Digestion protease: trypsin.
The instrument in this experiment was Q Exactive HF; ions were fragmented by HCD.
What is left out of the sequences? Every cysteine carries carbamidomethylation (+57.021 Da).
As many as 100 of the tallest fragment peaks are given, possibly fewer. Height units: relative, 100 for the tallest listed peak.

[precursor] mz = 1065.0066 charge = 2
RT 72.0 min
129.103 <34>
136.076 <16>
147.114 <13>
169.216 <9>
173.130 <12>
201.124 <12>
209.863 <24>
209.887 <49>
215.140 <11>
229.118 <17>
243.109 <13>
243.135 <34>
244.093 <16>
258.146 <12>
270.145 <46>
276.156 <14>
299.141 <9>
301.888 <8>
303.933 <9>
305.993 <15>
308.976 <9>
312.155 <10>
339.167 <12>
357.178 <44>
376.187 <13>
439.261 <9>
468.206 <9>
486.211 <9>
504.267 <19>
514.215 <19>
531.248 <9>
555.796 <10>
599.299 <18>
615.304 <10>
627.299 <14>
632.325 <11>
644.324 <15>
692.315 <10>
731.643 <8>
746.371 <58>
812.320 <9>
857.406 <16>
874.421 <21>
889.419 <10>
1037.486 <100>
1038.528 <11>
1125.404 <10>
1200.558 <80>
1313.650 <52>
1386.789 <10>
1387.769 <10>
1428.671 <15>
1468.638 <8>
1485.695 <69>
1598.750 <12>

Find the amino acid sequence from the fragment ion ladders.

The precursor m/z of 1065.0066 at charge 2+ translates to a neutral mass of 2127.999 Da.

Series: y; read from: C-terminus; start: water plus a proton (19.018):
y1 147.114: +128.096 = K
y2 276.156: +129.042 = E
y4 504.267: +228.111 = possibly D + L/I, or E + V, or M + P (order not shown)
y5 632.325: +128.058 = Q
y6 746.371: +114.046 = N
y7 874.421: +128.050 = Q
y8 1037.486: +163.065 = Y
y9 1200.558: +163.072 = Y
y10 1313.650: +113.092 = L/I
y11 1428.671: +115.021 = D
y12 1485.695: +57.024 = G
Delta mass, final y ion to intact peptide (MH+): 643.31 = an open gap

b series, N-terminal residue first, counted from a proton (1.007):
b? 531.248: +530.241 = an open gap
b? 644.324: +113.076 = L/I

Sequence with mass gaps: [530.241 Da]LGDLYYQNQ[228.111 Da]EK. L is written for L/I.

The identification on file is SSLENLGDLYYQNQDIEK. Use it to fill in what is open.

- SSLEN: calculated 530.234, observed 530.241
- DI: calculated 228.111, observed 228.111
Total: 2127.996 Da calculated, 2127.999 Da from the precursor.

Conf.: 99%
Peak annotations: 129.103 = y1-18, 136.076 = immonium Y, 147.114 = y1, 173.130 = int. SL-28, 201.124 = int. SL, 215.140 = int. LE-28, 229.118 = int. DL, 243.109 = int. QN, 243.135 = int. LE, 244.093 = int. EN, 258.146 = y2-18, 270.145 = b3-18, 276.156 = y2, 339.167 = int. LEN-18, 357.178 = int. LEN, 504.267 = y4, 514.215 = b5-17, 531.248 = b5, 615.304 = y5-17, 627.299 = b6-17, 632.325 = y5, 644.324 = b6, 746.371 = y6, 857.406 = y7-17, 874.421 = y7, 1037.486 = y8, 1200.558 = y9, 1313.650 = y10, 1428.671 = y11, 1468.638 = y12-17, 1485.695 = y12, 1598.750 = y13